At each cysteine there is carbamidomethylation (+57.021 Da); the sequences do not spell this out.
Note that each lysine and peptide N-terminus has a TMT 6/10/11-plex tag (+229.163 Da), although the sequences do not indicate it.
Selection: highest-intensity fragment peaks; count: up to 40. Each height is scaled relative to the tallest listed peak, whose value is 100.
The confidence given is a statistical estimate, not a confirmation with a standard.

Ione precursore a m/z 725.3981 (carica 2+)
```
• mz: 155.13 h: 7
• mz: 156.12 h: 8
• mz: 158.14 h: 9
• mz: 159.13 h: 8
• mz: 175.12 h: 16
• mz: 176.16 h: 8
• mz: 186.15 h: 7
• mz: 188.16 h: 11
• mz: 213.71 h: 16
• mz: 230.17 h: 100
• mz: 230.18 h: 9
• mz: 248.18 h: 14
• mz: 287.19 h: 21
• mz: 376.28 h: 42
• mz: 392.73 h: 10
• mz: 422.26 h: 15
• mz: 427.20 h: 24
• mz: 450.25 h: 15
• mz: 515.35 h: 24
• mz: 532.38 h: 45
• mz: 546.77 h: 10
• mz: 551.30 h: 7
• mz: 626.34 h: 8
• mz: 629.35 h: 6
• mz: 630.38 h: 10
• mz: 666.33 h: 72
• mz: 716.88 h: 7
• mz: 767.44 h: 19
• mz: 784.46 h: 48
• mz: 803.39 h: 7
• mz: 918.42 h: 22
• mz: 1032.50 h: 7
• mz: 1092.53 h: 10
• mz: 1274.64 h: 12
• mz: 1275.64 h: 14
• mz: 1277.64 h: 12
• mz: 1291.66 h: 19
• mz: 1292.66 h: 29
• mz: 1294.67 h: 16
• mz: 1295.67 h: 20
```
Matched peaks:
| m/z | ion |
|---|---|
| 230.17 | cleaved tag |
| 287.19 | b1+ |
| 376.28 | y1+ |
| 392.73 | y4++ |
| 422.26 | a2+ |
| 450.25 | b2+ |
| 515.35 | y2-NH3+ |
| 532.38 | y2+ |
| 551.30 | b3+ |
| 630.38 | y3-NH3+ |
| 666.33 | b4+ |
| 716.88 | precursor-NH3++ |
| 767.44 | y4-NH3+ |
| 784.46 | y4+ |
| 803.39 | b5+ |
| 918.42 | b6+ |
What it could be:
1. GYTDHDRK (near certain, 99%)
Error: +2.7 ppm | Share of listed intensity explained: 61%

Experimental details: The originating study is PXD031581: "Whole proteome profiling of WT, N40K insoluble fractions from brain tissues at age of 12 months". The sample material stems from Mus musculus. The sample: run type: fraction series; material: hippocampus; time: 12 months of age; extract: RIPA-insoluble fraction (8 M urea, 2% SDS); tmt mix: wild type and N40K transgenic; fraction: 36. Digestion of the proteins employed trypsin. Recorded with HCD fragmentation (instrument: Q Exactive HF).